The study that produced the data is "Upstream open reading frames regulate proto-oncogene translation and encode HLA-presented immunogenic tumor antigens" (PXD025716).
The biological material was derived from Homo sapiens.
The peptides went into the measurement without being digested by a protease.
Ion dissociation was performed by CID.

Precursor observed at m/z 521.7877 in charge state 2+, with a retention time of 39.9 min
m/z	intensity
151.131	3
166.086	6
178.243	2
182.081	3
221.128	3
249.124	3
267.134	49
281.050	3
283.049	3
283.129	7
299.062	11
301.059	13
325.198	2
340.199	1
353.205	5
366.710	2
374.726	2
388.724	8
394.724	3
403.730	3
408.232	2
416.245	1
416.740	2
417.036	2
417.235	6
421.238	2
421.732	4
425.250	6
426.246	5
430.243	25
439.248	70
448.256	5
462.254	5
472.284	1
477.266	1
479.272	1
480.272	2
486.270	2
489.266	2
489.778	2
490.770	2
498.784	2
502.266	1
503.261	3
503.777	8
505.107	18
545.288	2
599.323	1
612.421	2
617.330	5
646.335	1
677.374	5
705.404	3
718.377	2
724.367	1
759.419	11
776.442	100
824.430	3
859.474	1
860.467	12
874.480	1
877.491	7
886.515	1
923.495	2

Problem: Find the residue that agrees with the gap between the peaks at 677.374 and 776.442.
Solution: The residue matching the gap of 99.068 is valine (V), residue mass 99.068.

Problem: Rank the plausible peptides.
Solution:
* APRTPPGVTF: confident

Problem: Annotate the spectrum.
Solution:
166.09 → y1
249.12 → y2-18
267.13 → y2
325.20 → b3
388.72 → b8^2
408.23 → b4-18
426.25 → b4
430.24 → b9-18^2
439.25 → b9^2
477.27 → y9-18^2
486.27 → y9^2
502.27 → y5-18
599.32 → y6-18
617.33 → y6
677.37 → b7
718.38 → y7
759.42 → b8-17
776.44 → b8
859.47 → b9-18
860.47 → b9-17
874.48 → y8
877.49 → b9